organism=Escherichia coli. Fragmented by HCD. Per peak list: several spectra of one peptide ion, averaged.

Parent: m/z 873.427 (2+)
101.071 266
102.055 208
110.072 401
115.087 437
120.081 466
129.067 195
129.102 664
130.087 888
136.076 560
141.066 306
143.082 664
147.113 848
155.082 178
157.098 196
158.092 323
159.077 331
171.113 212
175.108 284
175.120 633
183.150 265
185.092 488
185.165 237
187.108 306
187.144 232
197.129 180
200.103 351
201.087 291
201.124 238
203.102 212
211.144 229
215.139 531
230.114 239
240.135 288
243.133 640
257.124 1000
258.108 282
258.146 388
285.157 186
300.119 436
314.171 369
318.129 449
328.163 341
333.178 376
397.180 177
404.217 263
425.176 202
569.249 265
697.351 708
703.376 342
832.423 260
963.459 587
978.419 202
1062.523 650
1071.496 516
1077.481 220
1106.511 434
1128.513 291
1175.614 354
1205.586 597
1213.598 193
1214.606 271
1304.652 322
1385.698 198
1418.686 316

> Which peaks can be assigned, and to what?
257.12 -> b3, 130.09 -> y1-NH3, 147.11 -> y1, 129.10 -> y1-H2O, 143.08 -> b2, 1205.59 -> y11, 1071.50 -> b10, 120.08 -> imm(F), 115.09 -> a2, 1106.51 -> y10, 258.15 -> y2-H2O, 333.18 -> y3, 328.16 -> b4, 1304.65 -> y12, 1418.69 -> y13, 1128.51 -> b11, 258.11 -> AGE internal, 404.22 -> y4, 230.11 -> TAG internal, 102.06 -> imm(E), 425.18 -> b5-NH3, 285.16 -> ANV internal

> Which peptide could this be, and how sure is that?
AANANVVFFDGITAGEK plus a sodium ion in place of a proton (+21.982 Da), site not determined (confidence 0.99)

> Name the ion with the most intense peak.
You are looking at b3 at m/z 257.124, which corresponds to the first 3 residues (AAN), charge 1+.

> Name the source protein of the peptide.
Leucine-specific-binding protein (livK, P04816), residues 187 to 203.

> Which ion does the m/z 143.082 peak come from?
Identity of m/z 143.082: b2 - the first 2 residues (AA), charge 1+.

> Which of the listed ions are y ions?
y1, y3, y4, y10, y11, y12 and y13.